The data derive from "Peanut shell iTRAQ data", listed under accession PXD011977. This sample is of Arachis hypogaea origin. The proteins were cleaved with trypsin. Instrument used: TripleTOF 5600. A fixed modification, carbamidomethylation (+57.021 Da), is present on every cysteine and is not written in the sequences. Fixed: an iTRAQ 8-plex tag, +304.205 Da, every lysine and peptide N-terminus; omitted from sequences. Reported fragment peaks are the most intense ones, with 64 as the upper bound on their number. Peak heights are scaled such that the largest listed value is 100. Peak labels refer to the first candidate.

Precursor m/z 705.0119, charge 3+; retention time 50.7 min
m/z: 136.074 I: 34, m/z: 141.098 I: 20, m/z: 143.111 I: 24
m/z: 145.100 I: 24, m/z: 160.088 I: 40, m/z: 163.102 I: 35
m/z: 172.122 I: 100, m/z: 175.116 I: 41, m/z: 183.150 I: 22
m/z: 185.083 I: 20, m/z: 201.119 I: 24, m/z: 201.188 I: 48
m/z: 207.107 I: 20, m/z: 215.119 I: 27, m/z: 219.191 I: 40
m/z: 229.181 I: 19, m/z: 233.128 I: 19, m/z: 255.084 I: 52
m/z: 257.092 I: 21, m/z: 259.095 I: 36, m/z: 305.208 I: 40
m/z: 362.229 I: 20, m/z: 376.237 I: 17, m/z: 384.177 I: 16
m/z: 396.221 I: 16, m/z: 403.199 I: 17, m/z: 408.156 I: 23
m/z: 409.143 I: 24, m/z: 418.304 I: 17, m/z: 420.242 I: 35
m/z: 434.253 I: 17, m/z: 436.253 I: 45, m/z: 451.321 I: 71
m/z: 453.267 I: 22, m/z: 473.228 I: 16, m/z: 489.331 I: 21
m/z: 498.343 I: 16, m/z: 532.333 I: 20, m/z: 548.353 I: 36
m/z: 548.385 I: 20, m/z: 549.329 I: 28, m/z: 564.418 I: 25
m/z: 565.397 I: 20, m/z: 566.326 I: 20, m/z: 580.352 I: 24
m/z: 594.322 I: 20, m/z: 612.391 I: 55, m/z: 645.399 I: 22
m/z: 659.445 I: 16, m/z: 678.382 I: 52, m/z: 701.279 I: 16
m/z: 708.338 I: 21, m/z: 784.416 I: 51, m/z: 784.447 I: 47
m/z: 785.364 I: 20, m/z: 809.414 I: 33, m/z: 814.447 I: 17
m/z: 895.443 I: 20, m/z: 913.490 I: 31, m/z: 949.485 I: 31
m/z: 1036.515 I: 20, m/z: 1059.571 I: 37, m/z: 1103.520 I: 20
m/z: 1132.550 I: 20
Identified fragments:
175.116	y1 +R
498.343	y4 +PIL
612.391	y5 +N
784.416	y7 +GD
1059.571	y9 +FQ
436.253	b1 +M
549.329	b2 +L
678.382	b3 +E
809.414	b4 +M
895.443	y8-NH3
949.485	b6-H2O
1036.515	b7-H2O
305.208	tag ion
First choice: MLEMASSFQGDNPILR (99%)
Chemical formula: C84[13C]7H149N24[15N]O28S2 | Monoisotopic mass: 2112.0651 Da | Error: -24.2 ppm | Intensity explained: 25% | Bonds covered: 9 of 15 | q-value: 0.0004 | Observed mass: 2112.014 Da | Order not fixed by the main ion series: A5-S7, F8-Q9, G10-D11, P13-L15